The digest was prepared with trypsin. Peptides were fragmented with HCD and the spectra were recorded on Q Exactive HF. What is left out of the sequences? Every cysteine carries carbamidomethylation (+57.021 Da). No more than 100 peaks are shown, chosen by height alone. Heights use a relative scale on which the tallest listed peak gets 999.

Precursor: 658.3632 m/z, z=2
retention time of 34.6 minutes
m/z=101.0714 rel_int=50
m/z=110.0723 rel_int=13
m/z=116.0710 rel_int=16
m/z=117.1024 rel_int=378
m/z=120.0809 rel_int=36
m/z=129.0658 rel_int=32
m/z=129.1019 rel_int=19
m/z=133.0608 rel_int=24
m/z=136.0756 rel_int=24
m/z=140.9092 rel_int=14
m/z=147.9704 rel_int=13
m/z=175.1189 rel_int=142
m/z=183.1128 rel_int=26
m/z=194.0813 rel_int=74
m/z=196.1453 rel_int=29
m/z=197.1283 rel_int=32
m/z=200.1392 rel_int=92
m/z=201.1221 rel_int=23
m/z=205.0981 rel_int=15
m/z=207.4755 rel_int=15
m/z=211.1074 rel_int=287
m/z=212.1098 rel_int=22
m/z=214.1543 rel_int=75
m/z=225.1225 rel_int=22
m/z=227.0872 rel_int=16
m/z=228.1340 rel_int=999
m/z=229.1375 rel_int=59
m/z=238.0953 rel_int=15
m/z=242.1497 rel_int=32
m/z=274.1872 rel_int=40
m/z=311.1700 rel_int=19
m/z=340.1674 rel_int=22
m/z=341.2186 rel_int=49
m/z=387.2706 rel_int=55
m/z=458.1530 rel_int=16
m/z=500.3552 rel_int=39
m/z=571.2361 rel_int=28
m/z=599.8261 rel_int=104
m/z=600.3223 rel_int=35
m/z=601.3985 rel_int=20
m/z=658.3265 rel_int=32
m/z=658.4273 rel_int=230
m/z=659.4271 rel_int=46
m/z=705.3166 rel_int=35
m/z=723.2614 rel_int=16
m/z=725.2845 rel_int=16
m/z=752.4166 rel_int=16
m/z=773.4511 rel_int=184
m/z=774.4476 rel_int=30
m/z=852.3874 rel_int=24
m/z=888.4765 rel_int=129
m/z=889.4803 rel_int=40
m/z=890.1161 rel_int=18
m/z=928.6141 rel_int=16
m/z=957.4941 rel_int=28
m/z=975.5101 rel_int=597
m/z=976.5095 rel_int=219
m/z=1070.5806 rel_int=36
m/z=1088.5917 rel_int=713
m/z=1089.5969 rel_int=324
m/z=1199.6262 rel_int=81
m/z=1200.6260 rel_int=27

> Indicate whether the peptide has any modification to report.
None.

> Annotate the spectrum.
m/z 175.1189: y1
m/z 274.1872: y2
m/z 387.2706: y3
m/z 500.3552: y4
m/z 601.3985: y5
m/z 773.4511: y7
m/z 888.4765: y8
m/z 975.5101: y9
m/z 1088.5917: y10
m/z 228.1340: b2
m/z 341.2186: b3
m/z 957.4941: y9-H2O
m/z 1070.5806: y10-H2O
m/z 1199.6262: y11-NH3
m/z 599.8261: y11-H2O^2
m/z 211.1074: b2-NH3
m/z 200.1392: a2
m/z 183.1128: int. IS-H2O
m/z 201.1221: int. IS
m/z 214.1543: int. QI-CO
m/z 242.1497: int. QI
m/z 101.0714: immonium Q
m/z 212.1098: b2-NH3 iso1
m/z 229.1375: b2 iso1
m/z 600.3223: y11-H2O^2 iso1
m/z 774.4476: y7 iso1
m/z 889.4803: y8 iso1
m/z 976.5095: y9 iso1
m/z 1089.5969: y10 iso1
m/z 1200.6260: y11-NH3 iso1

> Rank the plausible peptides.
VQISDDGTIIVR - very high

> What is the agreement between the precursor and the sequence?
Theoretical m/z = 658.3644, thus error = -1.9 ppm.

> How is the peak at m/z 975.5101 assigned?
m/z 975.5101 is identified as y9, representing the last 9 residues (SDDGTIIVR), charge 1+.

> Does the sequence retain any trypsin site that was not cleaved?
No, none.